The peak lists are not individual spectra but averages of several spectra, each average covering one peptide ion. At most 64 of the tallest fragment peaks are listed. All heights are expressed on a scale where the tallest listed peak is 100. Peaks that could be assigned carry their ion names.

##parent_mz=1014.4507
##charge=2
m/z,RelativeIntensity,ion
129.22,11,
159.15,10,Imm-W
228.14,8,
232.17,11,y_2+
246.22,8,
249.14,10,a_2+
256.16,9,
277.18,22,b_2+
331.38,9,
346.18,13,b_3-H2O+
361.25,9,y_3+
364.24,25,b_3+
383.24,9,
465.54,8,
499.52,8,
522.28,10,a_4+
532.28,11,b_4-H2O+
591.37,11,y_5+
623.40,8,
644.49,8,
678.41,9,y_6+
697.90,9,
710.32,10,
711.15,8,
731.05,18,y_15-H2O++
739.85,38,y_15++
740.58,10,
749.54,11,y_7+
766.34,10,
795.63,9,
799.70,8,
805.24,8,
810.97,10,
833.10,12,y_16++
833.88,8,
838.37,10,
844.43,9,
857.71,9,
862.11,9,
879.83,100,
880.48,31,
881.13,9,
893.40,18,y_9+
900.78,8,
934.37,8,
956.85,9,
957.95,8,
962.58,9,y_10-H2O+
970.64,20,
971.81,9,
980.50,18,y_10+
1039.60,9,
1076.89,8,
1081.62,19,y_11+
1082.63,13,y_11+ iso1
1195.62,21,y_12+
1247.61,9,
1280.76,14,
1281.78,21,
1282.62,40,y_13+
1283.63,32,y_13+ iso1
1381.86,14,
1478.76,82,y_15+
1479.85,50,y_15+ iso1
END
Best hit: FESWPVSNTSGSASTEEGR
Probability correct: 99%
PTMs: none; Share of listed intensity explained: 52%

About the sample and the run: Sample species: Zea mays. Precursor fragmentation: HCD. Expect fragment mass errors of up to 0.5 m/z.